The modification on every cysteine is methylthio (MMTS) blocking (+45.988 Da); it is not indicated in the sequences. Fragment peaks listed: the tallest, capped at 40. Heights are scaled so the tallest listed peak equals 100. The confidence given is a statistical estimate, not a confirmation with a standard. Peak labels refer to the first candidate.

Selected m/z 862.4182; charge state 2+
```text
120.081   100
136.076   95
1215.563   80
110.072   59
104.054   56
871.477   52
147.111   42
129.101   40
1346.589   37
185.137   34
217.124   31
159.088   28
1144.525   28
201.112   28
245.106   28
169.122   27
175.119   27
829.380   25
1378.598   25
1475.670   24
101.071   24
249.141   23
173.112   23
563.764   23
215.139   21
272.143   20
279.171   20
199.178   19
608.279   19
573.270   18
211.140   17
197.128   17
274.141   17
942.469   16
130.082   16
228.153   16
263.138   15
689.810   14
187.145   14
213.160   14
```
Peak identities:
y2 +IF 279.171
b7 829.380
b8 +L 942.469
b10 +SD 1144.525
b11 +A 1215.563
b11^2 608.279
b12 +M 1346.589
b10-H2O^2 563.764
int. VI 213.160
imm(M) 104.054
imm(H) 110.072
imm(F) 120.081
imm(Y) 136.076
Sequence: VNHLYSDLSDAMVIF (75%)
Observed mass: 1722.822 Da

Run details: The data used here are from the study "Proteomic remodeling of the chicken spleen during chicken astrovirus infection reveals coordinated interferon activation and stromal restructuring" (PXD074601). The analysed material came from Gallus gallus. The study asks how chicken astrovirus infection, linked to white chick syndrome, changes the spleen proteome. Twenty-one-day-old specific-pathogen-free White Leghorn chickens were orally infected with the virus or given PBS, and spleens taken 4 days later were compared by label-free quantitative proteomics and integrated with earlier RNA-seq data. Sample conditions: strain: specific-pathogen-free White Leghorn; material: spleen; time: 4 days post-infection. Digestion protease: trypsin. The data come from Q Exactive.